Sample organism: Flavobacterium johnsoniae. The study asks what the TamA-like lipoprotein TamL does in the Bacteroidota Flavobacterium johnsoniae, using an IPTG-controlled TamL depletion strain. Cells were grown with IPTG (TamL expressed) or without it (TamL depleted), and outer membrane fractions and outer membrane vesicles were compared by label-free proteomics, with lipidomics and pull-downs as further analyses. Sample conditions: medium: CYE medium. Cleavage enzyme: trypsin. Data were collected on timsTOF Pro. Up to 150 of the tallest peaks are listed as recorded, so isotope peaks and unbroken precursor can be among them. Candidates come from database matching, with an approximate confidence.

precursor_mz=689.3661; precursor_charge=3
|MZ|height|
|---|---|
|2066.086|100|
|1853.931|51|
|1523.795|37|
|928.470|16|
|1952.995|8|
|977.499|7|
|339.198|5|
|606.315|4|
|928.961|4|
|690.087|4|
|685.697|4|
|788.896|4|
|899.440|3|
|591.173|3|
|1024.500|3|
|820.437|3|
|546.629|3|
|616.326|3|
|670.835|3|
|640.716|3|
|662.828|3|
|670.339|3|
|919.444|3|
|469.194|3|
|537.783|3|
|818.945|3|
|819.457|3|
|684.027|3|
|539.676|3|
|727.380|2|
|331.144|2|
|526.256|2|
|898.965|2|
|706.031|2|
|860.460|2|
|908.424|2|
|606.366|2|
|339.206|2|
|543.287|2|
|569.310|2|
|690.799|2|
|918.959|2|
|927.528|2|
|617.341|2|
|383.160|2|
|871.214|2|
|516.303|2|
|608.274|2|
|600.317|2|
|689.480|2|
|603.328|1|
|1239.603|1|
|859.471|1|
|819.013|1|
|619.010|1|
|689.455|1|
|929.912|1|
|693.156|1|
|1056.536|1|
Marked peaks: 859.471: y7, 537.783: y9^2+ +QS, 606.315: y10^2+ +H, 670.339: y11^2+ +Q, 1523.795: y13 +AI, 818.945: y14^2+ +I, 898.965: y15^2+ +C[Carbamidomethyl], 1853.931: y16 +G, 1952.995: y17 +V, 543.287: b5, 928.470: y8-18, 1056.536: y9-18, 918.959: y16-17^2+, 2066.086: prec, 331.144: int(GC[Carbamidomethyl]I), 670.835: y11^2+ isotope
Candidate sequences: {"IVGC[Carbamidomethyl]IAIQHQSKDEAQLR": 0.99}
Mods: carbamidomethylation on C4; Error: +1.3 ppm; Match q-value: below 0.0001; Species: Flavobacterium johnsoniae; Measured neutral mass: 2065.076 Da; Order not fixed by the main ion series: A6-I7, Q10-S11, K12-R18